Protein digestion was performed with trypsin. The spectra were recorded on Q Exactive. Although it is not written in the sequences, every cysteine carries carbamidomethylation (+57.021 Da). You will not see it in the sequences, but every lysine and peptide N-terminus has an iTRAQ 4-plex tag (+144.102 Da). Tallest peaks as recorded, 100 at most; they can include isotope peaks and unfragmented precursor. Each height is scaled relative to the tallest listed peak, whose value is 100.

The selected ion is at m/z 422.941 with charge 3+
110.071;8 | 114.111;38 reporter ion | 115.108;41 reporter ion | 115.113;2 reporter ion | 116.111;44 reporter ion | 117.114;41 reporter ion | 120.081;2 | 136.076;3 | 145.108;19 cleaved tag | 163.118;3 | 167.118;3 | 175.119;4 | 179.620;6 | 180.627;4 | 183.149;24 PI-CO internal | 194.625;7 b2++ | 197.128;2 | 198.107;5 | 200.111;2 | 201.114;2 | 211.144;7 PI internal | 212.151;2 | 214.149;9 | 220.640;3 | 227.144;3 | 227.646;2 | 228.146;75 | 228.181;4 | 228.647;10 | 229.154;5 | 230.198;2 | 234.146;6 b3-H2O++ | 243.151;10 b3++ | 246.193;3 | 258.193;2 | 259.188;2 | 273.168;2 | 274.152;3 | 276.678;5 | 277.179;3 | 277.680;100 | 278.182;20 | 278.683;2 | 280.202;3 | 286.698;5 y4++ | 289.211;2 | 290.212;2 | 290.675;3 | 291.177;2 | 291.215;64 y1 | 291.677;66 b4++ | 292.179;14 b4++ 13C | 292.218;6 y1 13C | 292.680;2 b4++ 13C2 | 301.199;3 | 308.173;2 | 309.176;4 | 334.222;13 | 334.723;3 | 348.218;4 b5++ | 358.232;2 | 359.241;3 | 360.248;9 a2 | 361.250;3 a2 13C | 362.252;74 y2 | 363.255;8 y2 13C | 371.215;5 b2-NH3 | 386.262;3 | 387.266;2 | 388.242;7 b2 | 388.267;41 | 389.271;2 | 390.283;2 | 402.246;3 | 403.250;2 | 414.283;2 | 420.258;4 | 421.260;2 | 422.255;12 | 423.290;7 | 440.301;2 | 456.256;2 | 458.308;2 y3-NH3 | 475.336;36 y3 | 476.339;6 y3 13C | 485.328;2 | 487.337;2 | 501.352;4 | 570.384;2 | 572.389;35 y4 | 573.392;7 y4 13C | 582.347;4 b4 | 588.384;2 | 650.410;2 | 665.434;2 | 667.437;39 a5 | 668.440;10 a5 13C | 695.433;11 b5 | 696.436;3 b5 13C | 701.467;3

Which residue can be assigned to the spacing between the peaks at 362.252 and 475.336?
The residue mass of leucine or isoleucine (L/I) is 113.084, which matches the gap of 113.084.

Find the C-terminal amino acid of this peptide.
Lysine (K)

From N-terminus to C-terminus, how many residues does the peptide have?
9 residues.

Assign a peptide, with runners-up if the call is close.
RSPPIPLAK
Confidence: high, 99%